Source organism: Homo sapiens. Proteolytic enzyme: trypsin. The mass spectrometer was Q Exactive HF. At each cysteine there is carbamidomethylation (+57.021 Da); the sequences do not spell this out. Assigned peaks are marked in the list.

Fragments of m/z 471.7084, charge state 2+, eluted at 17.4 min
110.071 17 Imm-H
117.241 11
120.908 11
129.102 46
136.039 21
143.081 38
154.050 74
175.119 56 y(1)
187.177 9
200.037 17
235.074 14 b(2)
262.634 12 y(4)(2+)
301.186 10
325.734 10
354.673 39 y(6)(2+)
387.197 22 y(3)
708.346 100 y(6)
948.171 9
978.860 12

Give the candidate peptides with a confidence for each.
1. SM(+15.99)PSHPDR, probability 0.98

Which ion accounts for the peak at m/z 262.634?
For m/z 262.634, the assignment is y(4)(2+): the last 4 residues (HPDR), charge 2+.

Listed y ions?
y1, y3, y4 and y6.

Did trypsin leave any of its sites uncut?
The peptide contains none.